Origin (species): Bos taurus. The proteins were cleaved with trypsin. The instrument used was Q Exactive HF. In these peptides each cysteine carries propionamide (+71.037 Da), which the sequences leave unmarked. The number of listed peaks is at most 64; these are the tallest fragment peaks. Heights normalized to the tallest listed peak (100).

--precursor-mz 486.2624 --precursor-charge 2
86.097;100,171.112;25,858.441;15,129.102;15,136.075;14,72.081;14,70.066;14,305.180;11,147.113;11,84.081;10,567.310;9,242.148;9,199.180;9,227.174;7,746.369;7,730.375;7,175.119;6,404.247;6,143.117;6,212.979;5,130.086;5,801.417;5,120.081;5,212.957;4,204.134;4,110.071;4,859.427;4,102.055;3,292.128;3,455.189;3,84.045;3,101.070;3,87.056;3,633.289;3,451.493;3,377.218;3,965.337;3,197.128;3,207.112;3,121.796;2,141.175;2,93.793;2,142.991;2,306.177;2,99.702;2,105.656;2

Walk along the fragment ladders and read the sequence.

Precursor: m/z 486.2624; charge: 2+; neutral mass: 970.510 Da.

Starting from water plus a proton (19.018), the y series reads from the C-terminus:
y1 147.113: +128.095 = K
y2 204.134: +57.021 = G
y3 305.180: +101.046 = T
y4 404.247: +99.067 = V
y5 567.310: +163.063 = Y
y6 730.375: +163.065 = Y
y7 801.417: +71.042 = A
y8 858.441: +57.024 = G
From the last y ion to the intact peptide (MH+): 113.08 = L/I

Here is the b series, read from the N-terminus and starting from a proton (1.007):
b2 171.112: +170.105 = maybe A + V, or G + L/I; order not shown
b3 242.148: +71.036 = A

Match: LGAYYVTGK, calculated mass 970.512 Da. Note that the steps do not separate L from I.

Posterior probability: 99%
Peak identities: 147.113 = y1+, 204.134 = y2+, 305.180 = y3+, 404.247 = y4+, 567.310 = y5+, 730.375 = y6+, 801.417 = y7+, 858.441 = y8+, 171.112 = b2+, 242.148 = b3+, 129.102 = y1-H2O+, 130.086 = y1-NH3+, 143.117 = a2+, 292.128 = int. GAY, 455.189 = int. GAYY, 72.081 = imm(V), 84.081 = imm(K-NH3), 86.097 = imm(L/I), 136.075 = imm(Y)